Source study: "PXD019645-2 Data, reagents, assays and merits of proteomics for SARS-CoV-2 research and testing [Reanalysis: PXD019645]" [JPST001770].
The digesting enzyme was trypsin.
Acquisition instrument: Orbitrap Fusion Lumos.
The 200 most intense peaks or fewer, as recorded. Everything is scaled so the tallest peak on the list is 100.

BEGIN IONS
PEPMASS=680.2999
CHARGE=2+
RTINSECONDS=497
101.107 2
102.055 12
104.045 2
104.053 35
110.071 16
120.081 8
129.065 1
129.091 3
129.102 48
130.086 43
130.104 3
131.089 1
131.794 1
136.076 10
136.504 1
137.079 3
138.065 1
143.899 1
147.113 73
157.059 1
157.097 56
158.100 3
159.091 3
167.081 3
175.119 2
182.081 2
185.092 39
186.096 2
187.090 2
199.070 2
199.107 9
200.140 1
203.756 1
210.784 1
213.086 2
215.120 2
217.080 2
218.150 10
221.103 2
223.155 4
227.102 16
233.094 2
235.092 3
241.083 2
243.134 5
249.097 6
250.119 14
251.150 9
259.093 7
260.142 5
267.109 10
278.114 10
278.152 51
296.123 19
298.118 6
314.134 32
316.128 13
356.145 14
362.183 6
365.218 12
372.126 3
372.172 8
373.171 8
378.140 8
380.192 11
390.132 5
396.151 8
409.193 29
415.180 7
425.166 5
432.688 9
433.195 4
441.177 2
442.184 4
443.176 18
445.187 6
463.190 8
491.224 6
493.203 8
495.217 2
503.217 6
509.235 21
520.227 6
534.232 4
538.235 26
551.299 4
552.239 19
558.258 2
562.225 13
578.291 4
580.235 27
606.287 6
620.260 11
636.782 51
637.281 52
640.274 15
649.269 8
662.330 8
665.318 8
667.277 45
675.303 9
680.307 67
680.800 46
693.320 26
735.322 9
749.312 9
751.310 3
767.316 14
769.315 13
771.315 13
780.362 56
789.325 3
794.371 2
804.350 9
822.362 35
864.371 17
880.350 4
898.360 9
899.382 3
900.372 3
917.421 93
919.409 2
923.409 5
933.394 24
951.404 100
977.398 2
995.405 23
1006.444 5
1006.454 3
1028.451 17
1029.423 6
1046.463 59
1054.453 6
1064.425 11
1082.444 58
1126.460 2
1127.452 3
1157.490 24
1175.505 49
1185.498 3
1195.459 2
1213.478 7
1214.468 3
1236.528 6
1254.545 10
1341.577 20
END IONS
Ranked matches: {"SPEEHLEEMMK": 0.99}
PTMs: none
Molecular formula: C56H90N14O21S2
Theoretical neutral mass: 1358.5846 Da
Mass error: +0.4 ppm
Matched intensity: 74%
Backbone bonds with an ion: 10 of 10
Measured neutral mass: 1358.585 Da
Order not fixed by the main ion series: none
Explained peaks:
ion	m/z
y1	147.11
y2	278.15
y3	409.19
y4	538.24
y5	667.28
y6	780.36
y7	917.42
y8	1046.46
y9	1175.51
y10^2	636.78
b2	185.09
b3	314.13
b4	443.18
b5	580.24
b6	693.32
b7	822.36
b8	951.40
b9	1082.44
b10	1213.48
y1-H2O	129.10
y1-NH3	130.09
y2-H2O	260.14
y4-H2O	520.23
y5-H2O	649.27
y8-H2O	1028.45
y9-H2O	1157.49
y10-H2O	1254.55
b2-H2O	167.08
b3-H2O	296.12
b4-H2O	425.17
b5-H2O	562.23
b6-H2O	675.30
b7-H2O	804.35
b8-H2O	933.39
b9-H2O	1064.43
a2	157.10
a4	415.18
a5	552.24
a7	794.37
a8	923.41
a9	1054.45
int. PE-CO	199.11
int. HL-CO	223.16
int. PE	227.10
int. EE-H2O	241.08
int. LE	243.13
int. EH-H2O	249.10
int. HL	251.15
int. EE	259.09
int. EH	267.11
int. PEE	356.15
int. EHL-H2O	362.18
int. EEH-H2O	378.14
int. EHL	380.19
int. EEM	390.13
int. EEH	396.15
int. PEEH	493.20
int. LEEM	503.22
int. EEHL	509.24
int. PEEHL	606.29
imm(K)	101.11
imm(E)	102.06
imm(M)	104.05
imm(H)	110.07
y1-H2O M+1	130.10
y1-NH3 M+1	131.09
a2 M+1	158.10
b2 M+1	186.10
y10^2 M+1	637.28